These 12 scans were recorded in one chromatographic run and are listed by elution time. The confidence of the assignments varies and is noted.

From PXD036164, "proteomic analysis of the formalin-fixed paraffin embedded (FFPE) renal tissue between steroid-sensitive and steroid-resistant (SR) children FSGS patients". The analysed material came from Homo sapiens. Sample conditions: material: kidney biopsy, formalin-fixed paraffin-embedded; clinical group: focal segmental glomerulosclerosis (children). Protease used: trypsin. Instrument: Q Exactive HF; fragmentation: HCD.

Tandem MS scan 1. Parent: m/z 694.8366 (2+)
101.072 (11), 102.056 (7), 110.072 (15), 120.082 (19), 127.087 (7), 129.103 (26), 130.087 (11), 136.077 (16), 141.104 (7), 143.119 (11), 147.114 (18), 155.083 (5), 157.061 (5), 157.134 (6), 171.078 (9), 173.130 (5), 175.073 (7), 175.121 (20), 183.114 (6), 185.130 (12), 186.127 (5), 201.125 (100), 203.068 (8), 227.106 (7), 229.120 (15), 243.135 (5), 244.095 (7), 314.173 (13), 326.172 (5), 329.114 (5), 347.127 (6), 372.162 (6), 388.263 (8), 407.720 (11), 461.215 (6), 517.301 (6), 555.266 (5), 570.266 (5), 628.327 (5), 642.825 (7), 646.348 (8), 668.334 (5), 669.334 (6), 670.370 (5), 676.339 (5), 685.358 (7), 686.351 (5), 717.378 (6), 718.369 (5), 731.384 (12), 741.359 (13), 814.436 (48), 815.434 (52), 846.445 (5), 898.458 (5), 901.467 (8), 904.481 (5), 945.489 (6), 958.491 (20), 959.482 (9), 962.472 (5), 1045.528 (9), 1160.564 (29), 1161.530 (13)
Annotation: {"147.114": "y1+ +K", "388.263": "y4+ +AGL", "517.301": "y5+ +E", "646.348": "y6+ +E", "717.378": "y7+ +A", "814.436": "y8+ +P", "407.720": "y8++", "901.467": "y9+ +S", "958.491": "y10+ +G", "1045.528": "y11+ +S", "1160.564": "y12+ +D", "229.120": "b2+ +DI", "129.103": "y1-H2O+", "130.087": "y1-NH3+", "628.327": "y6-H2O+", "201.125": "a2+", "175.073": "internal-DS-CO", "203.068": "internal-DS", "102.056": "immonium E"}
Candidate sequences:
1. DIDSGSPAEEAGLK [firm, 99%]

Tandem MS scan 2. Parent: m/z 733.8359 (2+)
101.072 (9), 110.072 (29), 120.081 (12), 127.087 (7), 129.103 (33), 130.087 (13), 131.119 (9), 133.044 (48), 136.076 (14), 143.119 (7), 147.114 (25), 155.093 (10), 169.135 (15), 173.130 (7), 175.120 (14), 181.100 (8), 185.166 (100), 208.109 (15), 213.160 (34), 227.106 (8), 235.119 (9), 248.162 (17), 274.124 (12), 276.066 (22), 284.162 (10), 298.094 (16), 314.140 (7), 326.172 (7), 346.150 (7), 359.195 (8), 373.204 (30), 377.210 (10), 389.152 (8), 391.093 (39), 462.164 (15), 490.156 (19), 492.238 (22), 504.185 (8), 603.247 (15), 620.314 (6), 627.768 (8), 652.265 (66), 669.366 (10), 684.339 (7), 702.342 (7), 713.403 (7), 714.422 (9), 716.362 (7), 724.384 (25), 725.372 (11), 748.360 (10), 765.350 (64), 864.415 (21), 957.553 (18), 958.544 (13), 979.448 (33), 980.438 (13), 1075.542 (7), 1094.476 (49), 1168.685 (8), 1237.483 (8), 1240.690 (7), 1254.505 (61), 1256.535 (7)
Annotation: {"147.114": "y1+ +K", "248.162": "y2+ +T", "377.210": "y3+ +E", "492.238": "y4+ +D", "652.265": "y5+ +C[+57.0215]", "765.350": "y6+ +I", "864.415": "y7+ +V", "979.448": "y8+ +D", "1094.476": "y9+ +D", "1254.505": "y10+ +C[+57.0215]", "213.160": "b2+ +VL", "603.247": "b5+ +C[+57.0215]DD", "129.103": "y1-H2O+", "130.087": "y1-NH3+", "359.195": "y3-H2O+", "1237.483": "y10-NH3+", "185.166": "a2+", "274.124": "internal-LC[+57.0215]", "276.066": "internal-C[+57.0215]D", "389.152": "internal-LC[+57.0215]D", "391.093": "internal-C[+57.0215]DD", "133.044": "immonium C(cam)"}
Candidate sequences:
1. VLC[+57.0215]DDVIC[+57.0215]DETK [firm, 99%]

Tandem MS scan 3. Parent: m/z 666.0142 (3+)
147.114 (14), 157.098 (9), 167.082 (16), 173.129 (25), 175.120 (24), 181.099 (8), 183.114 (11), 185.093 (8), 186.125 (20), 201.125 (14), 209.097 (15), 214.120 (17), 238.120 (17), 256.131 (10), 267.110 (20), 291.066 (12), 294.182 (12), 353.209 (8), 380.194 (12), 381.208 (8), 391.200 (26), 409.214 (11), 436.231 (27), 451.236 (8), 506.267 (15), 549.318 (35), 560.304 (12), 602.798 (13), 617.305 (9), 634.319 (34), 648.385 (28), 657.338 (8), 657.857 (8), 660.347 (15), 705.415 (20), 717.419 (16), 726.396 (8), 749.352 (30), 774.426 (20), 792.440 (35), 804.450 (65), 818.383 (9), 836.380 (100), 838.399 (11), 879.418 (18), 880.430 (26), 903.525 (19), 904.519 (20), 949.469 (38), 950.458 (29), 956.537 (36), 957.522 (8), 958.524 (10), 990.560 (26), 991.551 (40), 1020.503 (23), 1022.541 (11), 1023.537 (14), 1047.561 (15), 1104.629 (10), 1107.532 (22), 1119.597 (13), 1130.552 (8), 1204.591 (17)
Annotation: {"175.120": "y1+ +R", "506.267": "y4+ +TTE", "634.319": "y5+ +Q", "749.352": "y6+ +D", "836.380": "y7+ +S", "949.469": "y8+ +L", "1020.503": "y9+ +A", "1107.532": "y10+ +S", "1204.591": "y11+ +P", "602.798": "y11++", "436.231": "b4+", "549.318": "b5+ +L", "648.385": "b6+ +V", "705.415": "b7+ +G", "353.209": "b7++", "792.440": "b8+ +S", "1047.561": "b11+ +PSA", "774.426": "b8-H2O+", "958.524": "b10-H2O+", "660.347": "precursor-NH3+++", "157.098": "internal-VG", "167.082": "internal-SP-H2O", "173.129": "internal-LS-CO", "183.114": "internal-LS-H2O", "185.093": "internal-SP", "201.125": "internal-LS", "238.120": "internal-PSA-H2O", "256.131": "internal-PSA"}
Candidate sequences:
1. HANLLVGSPSALSDQTTER [firm, 99%]

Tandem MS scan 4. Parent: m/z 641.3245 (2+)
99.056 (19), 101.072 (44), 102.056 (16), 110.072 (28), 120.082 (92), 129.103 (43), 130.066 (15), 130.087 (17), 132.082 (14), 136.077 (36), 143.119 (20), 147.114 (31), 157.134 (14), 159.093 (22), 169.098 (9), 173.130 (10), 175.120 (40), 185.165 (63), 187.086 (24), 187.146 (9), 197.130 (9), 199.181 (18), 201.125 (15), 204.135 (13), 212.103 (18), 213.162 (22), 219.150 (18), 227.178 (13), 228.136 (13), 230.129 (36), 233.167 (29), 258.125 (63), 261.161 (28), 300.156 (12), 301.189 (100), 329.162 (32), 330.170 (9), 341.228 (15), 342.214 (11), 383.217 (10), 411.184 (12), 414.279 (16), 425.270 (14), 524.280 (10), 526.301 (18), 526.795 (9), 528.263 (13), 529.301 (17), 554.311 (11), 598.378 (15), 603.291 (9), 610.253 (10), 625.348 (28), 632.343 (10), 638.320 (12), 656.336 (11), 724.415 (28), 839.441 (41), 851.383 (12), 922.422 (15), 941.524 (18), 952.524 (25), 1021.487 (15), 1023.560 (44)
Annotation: {"147.114": "y1+ +K", "261.161": "b2+ +FL", "1021.487": "b8+", "129.103": "y1-H2O+", "130.087": "y1-NH3+", "330.170": "y5-H2O++", "233.167": "a2+", "101.072": "immonium Q", "102.056": "immonium E", "120.082": "immonium F"}
Candidate sequences:
1. FLEQSMRENK [tentative, 50%]
2. LFVALQGC[+57.0215]MDK [speculative, 15%]
Different peptides fit this precursor.
Probably mixed in: AWALDVAELHR [z=2] - y1+ 175.120, b2+ 258.125, b3+ 329.162, b6+ 656.336, y6+ 724.415, y7+ 839.441, y8+ 952.524, y9+ 1023.560

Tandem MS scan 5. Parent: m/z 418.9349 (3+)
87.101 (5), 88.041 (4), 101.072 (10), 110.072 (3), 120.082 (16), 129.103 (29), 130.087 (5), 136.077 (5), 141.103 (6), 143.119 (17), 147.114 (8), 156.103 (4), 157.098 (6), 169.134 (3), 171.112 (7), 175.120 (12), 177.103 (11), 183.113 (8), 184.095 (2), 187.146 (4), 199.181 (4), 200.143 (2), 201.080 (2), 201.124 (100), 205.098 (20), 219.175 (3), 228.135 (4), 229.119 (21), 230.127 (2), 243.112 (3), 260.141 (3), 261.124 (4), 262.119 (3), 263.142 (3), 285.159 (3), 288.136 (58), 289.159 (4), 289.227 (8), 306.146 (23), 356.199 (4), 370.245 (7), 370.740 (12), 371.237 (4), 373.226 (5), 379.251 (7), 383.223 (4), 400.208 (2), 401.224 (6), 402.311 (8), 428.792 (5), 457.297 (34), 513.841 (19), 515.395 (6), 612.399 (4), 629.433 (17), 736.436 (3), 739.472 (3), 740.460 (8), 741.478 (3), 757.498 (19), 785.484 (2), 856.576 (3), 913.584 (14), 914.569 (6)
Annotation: {"147.114": "y1+ +K", "757.498": "y7+", "379.251": "y7++", "856.576": "y8+ +V", "428.792": "y8++", "513.841": "y10++ +VA", "229.119": "b2+ +VE", "129.103": "y1-H2O+", "130.087": "y1-NH3+", "370.245": "y4-H2O+", "371.237": "y4-NH3+", "740.460": "y7-NH3+", "370.740": "y7-NH3++", "736.436": "b7-H2O+", "201.124": "a2+", "101.072": "immonium Q"}
Candidate sequences:
1. VEVAVKQIIAGK [good, 90%]

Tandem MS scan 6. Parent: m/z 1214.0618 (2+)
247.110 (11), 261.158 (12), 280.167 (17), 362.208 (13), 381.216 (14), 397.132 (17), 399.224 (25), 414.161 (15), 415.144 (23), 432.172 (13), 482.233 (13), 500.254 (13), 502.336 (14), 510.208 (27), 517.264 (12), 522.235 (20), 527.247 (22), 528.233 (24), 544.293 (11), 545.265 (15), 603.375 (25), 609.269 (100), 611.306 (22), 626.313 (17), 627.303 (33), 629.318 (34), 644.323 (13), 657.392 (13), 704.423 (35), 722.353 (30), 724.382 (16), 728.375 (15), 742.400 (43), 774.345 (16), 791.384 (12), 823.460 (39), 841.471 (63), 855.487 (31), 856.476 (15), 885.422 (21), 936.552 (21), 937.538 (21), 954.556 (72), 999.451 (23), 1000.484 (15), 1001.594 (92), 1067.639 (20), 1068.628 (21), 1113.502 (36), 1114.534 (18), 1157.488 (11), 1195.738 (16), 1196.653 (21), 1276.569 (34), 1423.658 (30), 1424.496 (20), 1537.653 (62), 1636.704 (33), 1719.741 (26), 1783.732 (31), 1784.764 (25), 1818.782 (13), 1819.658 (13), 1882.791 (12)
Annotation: {"261.158": "y2+ +NK", "362.208": "y3+ +T", "522.235": "y4+ +C[+57.0215]", "609.269": "y5+ +S", "722.353": "y6+ +I", "885.422": "y7+ +Y", "999.451": "y8+ +N", "1113.502": "y9+ +N", "1276.569": "y10+ +Y", "1423.658": "y11+ +F", "1537.653": "y12+ +N", "432.172": "b4+", "545.265": "b5+ +L", "644.323": "b6+ +V", "414.161": "b4-H2O+", "415.144": "b4-NH3+", "527.247": "b5-H2O+", "528.233": "b5-NH3+", "626.313": "b6-H2O+", "627.303": "b6-NH3+", "774.345": "b7-NH3+", "517.264": "a5+"}
Candidate sequences:
1. QTDSLVM[+15.9949]VNFYNNYISC[+57.0215]TNK [firm, 99%]

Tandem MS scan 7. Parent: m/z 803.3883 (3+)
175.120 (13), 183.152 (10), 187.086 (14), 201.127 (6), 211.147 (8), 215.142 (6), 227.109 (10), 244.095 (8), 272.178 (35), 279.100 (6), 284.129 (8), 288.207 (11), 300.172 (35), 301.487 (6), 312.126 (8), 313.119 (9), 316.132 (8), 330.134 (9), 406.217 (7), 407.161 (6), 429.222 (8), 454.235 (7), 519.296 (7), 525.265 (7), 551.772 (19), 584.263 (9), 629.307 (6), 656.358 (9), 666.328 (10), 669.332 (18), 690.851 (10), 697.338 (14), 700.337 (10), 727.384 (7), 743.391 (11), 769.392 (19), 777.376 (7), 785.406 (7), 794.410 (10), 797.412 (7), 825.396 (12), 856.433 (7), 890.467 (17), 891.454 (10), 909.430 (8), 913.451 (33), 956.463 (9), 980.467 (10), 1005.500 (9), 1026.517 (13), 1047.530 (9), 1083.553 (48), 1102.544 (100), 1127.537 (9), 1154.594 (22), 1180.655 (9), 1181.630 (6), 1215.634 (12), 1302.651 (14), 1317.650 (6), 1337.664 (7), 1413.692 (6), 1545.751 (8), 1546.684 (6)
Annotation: {"406.217": "y3+ +QMK", "519.296": "y4+ +I", "656.358": "y5+ +H", "743.391": "y6+ +S", "890.467": "y7+ +F", "1005.500": "y8+ +D", "1102.544": "y9+ +P", "551.772": "y9++", "1215.634": "y10+ +L", "1302.651": "y11+ +S", "1545.751": "y13+ +DQ", "300.172": "b2+ +LW", "429.222": "b3+ +E", "629.307": "b5+ +EA", "700.337": "b6+ +A", "1413.692": "y12-NH3+", "272.178": "a2+", "330.134": "internal-EEA", "407.161": "internal-YDQ", "697.338": "internal-PDFSHI"}
Candidate sequences:
1. LWEEAAYDQSLPDFSHIQMK [firm, 99%]

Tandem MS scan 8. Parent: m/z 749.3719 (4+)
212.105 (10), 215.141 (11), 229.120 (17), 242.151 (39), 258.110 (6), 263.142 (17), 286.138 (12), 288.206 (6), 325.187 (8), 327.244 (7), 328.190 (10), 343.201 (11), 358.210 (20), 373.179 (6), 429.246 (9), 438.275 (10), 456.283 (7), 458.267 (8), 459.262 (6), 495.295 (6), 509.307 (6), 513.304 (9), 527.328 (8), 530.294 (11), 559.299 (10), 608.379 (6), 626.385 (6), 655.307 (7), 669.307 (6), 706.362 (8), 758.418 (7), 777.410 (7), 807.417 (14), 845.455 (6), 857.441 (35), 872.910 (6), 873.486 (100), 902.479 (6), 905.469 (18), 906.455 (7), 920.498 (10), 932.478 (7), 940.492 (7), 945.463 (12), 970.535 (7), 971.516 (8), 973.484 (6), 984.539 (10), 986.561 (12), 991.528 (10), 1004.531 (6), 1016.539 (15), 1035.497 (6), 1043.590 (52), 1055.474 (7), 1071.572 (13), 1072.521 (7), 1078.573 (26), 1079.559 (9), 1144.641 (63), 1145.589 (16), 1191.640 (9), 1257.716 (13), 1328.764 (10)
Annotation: {"945.463": "y8+", "973.484": "y17++", "229.120": "b2+ +DL", "328.190": "b3+ +V", "902.479": "b9-H2O+"}
Candidate sequences:
1. DLVVAYGTTENSPVTFAHFPEDTVEQK [tentative, 60%]
Probably mixed in: VADALTNAVAHVDDMPNALSALSDLHAHK [z=4] - b3+ 286.138, y8+ 920.498, y9+ 991.528, y11+ 1191.640

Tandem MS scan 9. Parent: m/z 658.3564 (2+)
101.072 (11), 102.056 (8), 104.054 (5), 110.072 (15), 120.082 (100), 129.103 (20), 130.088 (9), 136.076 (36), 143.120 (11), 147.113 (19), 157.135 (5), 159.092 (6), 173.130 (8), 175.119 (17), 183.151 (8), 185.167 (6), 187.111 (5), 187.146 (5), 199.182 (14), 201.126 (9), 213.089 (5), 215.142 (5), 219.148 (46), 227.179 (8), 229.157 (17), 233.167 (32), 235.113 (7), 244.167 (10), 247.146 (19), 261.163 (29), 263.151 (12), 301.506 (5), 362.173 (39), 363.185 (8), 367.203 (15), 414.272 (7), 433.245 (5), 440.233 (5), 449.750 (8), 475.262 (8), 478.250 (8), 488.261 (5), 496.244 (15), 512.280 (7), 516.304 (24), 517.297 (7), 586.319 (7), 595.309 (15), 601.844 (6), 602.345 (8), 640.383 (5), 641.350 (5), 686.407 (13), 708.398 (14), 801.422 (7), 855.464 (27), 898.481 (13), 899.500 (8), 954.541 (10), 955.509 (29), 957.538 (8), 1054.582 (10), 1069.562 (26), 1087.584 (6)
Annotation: {"147.113": "y1+ +K", "367.203": "y3+ +GY", "496.244": "y4+ +E", "595.309": "y5+ +V", "708.398": "y6+ +L", "855.464": "y7+ +F", "954.541": "y8+ +V", "1069.562": "y9+ +D", "247.146": "b2+ +VF", "362.173": "b3+ +D", "129.103": "y1-H2O+", "130.088": "y1-NH3+", "219.148": "a2+", "102.056": "immonium E", "120.082": "immonium F", "136.076": "immonium Y"}
Candidate sequences:
1. VFDVFLVEGYK [firm, 99%]
Probably mixed in: FLVGPDGIPIMR [z=2] - y1+ 175.119, b2+ 261.163, y6+ 686.407, y8+ 898.481, y9+ 955.509, y10+ 1054.582

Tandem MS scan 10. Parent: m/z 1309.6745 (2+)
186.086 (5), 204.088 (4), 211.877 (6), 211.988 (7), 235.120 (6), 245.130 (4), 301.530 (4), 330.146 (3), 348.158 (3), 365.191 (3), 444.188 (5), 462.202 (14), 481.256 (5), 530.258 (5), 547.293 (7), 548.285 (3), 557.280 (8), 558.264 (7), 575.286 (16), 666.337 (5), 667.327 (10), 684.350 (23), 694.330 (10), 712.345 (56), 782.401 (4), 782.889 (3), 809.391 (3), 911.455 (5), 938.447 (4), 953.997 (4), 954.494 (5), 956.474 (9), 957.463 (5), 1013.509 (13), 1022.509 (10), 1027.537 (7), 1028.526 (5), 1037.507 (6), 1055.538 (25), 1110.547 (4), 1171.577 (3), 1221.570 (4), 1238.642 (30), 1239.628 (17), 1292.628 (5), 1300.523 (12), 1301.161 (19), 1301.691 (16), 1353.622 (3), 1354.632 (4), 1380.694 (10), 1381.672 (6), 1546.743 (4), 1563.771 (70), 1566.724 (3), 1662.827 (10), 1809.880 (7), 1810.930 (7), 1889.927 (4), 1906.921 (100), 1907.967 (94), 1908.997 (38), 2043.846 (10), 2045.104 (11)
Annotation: {"911.455": "y7+", "1110.547": "y9+ +AQ", "1238.642": "y10+ +Q", "1563.771": "y13+ +PLD", "782.401": "y13++", "1662.827": "y14+ +V", "953.997": "y16++ +PF", "1022.509": "y17++ +H", "348.158": "b3+ +EFA", "462.202": "b4+ +N", "575.286": "b5+ +I", "712.345": "b6+ +H", "809.391": "b7+ +P", "956.474": "b8+ +F", "1055.538": "b9+ +V", "1380.694": "b12+ +PLD", "1546.743": "y13-NH3+", "1889.927": "y16-NH3+", "1013.509": "y17-H2O++", "330.146": "b3-H2O+", "444.188": "b4-H2O+", "557.280": "b5-H2O+", "558.264": "b5-NH3+", "694.330": "b6-H2O+", "938.447": "b8-H2O+", "1037.507": "b9-H2O+", "684.350": "a6+", "1027.537": "a9+", "1301.161": "precursor-NH3++", "186.086": "internal-AN", "235.120": "internal-HP", "245.130": "internal-PF", "365.191": "internal-NIH", "481.256": "internal-HPFV", "954.494": "y16++ 13C"}
Candidate sequences:
1. EFANIHPFVPLDQAQGYQQLFR [good, 90%]

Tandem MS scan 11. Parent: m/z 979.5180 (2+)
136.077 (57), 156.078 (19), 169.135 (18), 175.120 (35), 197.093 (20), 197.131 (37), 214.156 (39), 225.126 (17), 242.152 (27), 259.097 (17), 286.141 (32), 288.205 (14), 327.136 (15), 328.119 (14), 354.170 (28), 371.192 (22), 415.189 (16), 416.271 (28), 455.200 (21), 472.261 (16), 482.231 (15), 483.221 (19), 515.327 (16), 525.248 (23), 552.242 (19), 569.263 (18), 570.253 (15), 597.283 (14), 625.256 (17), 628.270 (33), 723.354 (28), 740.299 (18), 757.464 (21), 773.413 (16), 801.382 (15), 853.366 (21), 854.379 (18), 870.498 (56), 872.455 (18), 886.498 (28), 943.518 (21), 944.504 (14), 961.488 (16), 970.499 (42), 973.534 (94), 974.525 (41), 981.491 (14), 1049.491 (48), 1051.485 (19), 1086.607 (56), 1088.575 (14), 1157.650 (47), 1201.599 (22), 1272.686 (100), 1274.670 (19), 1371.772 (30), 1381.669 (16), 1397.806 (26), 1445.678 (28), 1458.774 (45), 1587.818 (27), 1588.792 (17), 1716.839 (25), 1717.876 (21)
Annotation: {"175.120": "y1+ +R", "288.205": "y2+ +L", "515.327": "y4+ +VQ", "757.464": "y6+ +EL", "886.498": "y7+ +E", "973.534": "y8+ +S", "1086.607": "y9+ +L", "1157.650": "y10+ +A", "1272.686": "y11+ +D", "1371.772": "y12+ +V", "1458.774": "y13+ +S", "1587.818": "y14+ +E", "1716.839": "y15+ +E", "242.152": "b2+ +QL", "371.192": "b3+ +E", "225.126": "b2-NH3+", "354.170": "b3-NH3+", "482.231": "b4-H2O+", "569.263": "b5-H2O+", "854.379": "b8-H2O+", "214.156": "a2+", "970.499": "precursor-H2O++", "286.141": "internal-VDA"}
Candidate sequences:
1. QLEESVDALSEELVQLR [firm, 99%]

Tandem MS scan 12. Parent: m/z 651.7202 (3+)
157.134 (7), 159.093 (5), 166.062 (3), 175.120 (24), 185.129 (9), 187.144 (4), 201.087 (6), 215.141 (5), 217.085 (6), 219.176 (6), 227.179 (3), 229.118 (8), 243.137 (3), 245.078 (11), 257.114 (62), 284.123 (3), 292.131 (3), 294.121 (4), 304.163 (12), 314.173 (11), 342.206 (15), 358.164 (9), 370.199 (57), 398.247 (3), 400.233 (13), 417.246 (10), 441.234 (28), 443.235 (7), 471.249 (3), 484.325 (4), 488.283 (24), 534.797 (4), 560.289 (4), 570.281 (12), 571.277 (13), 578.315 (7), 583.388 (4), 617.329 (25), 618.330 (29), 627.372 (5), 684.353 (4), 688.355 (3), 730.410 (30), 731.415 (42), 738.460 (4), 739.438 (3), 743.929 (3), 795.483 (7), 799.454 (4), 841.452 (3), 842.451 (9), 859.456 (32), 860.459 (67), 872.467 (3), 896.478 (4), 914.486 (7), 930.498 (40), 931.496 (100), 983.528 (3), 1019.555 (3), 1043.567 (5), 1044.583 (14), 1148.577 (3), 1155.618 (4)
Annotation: {"175.120": "y1+ +R", "484.325": "y4+ +LPV", "583.388": "y5+ +V", "799.454": "y7+ +SE", "400.233": "y7++", "914.486": "y8+ +D", "215.141": "b2+ +TL", "896.478": "y8-H2O+", "187.144": "a2+"}
Candidate sequences:
1. TLLLVSELGLDSEVLPVR [good, 90%]